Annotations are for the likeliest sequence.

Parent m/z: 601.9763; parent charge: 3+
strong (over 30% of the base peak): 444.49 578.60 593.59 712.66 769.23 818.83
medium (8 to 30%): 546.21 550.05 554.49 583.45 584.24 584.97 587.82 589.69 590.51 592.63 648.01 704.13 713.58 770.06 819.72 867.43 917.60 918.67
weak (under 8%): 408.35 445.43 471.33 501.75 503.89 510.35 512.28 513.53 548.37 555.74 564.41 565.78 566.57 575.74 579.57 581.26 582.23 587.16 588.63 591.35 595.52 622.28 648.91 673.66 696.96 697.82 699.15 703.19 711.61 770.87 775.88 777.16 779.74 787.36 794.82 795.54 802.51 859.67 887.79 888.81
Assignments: {"444.49": "y7^2", "648.01": "y10^2", "712.66": "y11^2", "769.23": "y12^2", "818.83": "y13^2", "546.21": "y13^3", "867.43": "y14^2", "578.60": "y14^3", "510.35": "b5", "802.51": "b7", "917.60": "b8", "918.67": "b8+i"}
Sequences that fit: {"APVIEYEDIKDEINR": "99%"}
Modifications: none
Elemental formula: C79H126N20O28
Mass error: +1.1 ppm
Matched intensity: 53%
Backbone bonds with an ion: 7 of 14
Precursor neutral mass: 1802.907 Da
Residues whose order the peaks leave open: Y6-E7, I9-R15

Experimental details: Species of origin: Selaginella moellendorffii. Sample conditions: run type: fraction series; material: green tissue; extract: native protein extract, size exclusion chromatography; fraction: SEC fraction 03. The protein sample was treated with trypsin for digestion. Acquisition was done on Orbitrap Fusion Lumos. Fragments were measured at unit resolution, so match them within 0.5 m/z.